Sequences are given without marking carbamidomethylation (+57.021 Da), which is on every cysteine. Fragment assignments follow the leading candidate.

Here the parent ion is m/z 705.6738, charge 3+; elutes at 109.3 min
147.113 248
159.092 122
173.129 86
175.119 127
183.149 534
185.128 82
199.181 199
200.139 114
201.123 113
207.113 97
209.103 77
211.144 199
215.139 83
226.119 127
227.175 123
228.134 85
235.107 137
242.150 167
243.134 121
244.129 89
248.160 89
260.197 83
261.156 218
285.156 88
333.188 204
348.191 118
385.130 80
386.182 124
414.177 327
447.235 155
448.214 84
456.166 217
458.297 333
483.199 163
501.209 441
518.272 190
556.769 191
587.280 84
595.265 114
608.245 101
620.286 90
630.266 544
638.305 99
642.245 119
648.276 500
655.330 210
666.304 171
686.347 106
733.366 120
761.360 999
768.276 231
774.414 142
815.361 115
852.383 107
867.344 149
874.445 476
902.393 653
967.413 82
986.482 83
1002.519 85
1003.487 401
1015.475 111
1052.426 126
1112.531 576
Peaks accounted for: 147.113 -> y1 +K; 261.156 -> y2 +N; 447.235 -> y3 +W; 518.272 -> y4 +A; 655.330 -> y5 +H; 815.361 -> y6 +C; 902.393 -> y7 +S; 1015.475 -> y8 +I; 1112.531 -> y9 +P; 556.769 -> y9++; 414.177 -> b3 +(+42.01)-AYH; 501.209 -> b4 +S; 648.276 -> b5 +F; 761.360 -> b6 +L; 874.445 -> b7 +L; 1003.487 -> b8 +E; 244.129 -> y2-NH3; 638.305 -> y5-NH3; 483.199 -> b4-H2O; 630.266 -> b5-H2O; 386.182 -> a3; 620.286 -> a5; 733.366 -> a6; 173.129 -> internal-IS-CO; 183.149 -> internal-PI-CO; 199.181 -> internal-LL-CO; 201.123 -> internal-IS; 207.113 -> internal-SF-CO; 209.103 -> internal-HA; 211.144 -> internal-PI; 215.139 -> internal-LE-CO; 227.175 -> internal-LL; 235.107 -> internal-SF; 243.134 -> internal-LE; 348.191 -> internal-SFL; 385.130 -> internal-SCH; 456.166 -> internal-SCHA; 595.265 -> internal-PISCH; 666.304 -> internal-PISCHA; 159.092 -> immonium W
Potential peptides:
1. (+42.01)-AYHSFLLEPISCHAWNK (near certain)
Calculated mass: 2114.0044 Da; Error: -2.3 ppm; Matched intensity: 76%; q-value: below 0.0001; Source protein: Actin-related protein 2/3 complex subunit (A0A8C4H733); Location: 2-18; Neutral mass: 2114.000 Da

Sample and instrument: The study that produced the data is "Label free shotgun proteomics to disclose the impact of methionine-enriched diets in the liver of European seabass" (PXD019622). The specimen is from Dicentrarchus labrax. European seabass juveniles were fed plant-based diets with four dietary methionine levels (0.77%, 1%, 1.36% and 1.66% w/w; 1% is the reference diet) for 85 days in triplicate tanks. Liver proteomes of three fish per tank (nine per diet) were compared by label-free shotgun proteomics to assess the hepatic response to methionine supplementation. Recorded for this sample: material: liver; time: 85 days of feeding. The digestion used trypsin. Source instrument: Q Exactive.